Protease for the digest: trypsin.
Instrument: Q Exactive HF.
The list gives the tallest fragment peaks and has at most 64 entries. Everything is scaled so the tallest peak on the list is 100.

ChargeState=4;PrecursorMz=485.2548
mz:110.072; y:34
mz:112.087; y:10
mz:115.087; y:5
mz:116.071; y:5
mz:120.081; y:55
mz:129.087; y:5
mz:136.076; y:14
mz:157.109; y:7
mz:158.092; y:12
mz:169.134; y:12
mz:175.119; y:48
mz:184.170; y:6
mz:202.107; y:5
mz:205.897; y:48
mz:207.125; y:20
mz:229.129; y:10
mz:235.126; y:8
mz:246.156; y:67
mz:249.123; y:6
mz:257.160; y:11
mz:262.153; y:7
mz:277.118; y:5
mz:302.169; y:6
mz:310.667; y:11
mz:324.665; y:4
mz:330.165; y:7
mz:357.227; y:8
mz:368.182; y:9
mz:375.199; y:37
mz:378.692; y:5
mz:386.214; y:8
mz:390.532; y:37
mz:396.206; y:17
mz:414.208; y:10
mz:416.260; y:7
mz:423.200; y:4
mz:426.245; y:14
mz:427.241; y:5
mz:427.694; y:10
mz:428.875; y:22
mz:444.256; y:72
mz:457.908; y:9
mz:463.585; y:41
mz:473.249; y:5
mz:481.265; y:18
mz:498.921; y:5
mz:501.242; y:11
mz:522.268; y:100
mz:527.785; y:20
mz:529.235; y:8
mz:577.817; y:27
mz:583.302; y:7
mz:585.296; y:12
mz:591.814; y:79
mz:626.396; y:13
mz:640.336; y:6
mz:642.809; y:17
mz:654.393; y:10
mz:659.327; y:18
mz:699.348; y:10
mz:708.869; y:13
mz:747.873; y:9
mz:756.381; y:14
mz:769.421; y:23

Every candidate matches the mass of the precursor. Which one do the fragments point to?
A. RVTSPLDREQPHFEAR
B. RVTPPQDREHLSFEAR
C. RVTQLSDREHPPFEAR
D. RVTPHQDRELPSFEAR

Answer: A

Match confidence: 99%
Marked peaks: 522.268 -> y4, 591.814 -> b10^2, 444.256 -> b4, 246.156 -> y2, 120.081 -> b2-NH3^2, 175.119 -> y1, 390.532 -> y9^3, 375.199 -> y3, 110.072 -> imm. H, 769.421 -> b7, 428.875 -> y10^3, 527.785 -> b9^2, 659.327 -> y5, 642.809 -> y10^2, 756.381 -> y6, 426.245 -> b4-H2O, 626.396 -> a6, 708.869 -> b12^2, 585.296 -> y9^2, 158.092 -> y1-NH3, 112.087 -> imm. R-NH3, 654.393 -> b6, 229.129 -> y2-NH3, 414.208 -> internal-REQ, 699.348 -> y11^2, 747.873 -> y12^2, 529.235 -> internal-DREQ, 357.227 -> b3, 330.165 -> y5^2, 262.153 -> b5-H2O^2, 583.302 -> b10-NH3^2, 157.109 -> y1-H2O, 416.260 -> a4, 249.123 -> internal-FE-CO, 640.336 -> b11^2, 498.921 -> y12^3, 378.692 -> y6^2, 277.118 -> internal-FE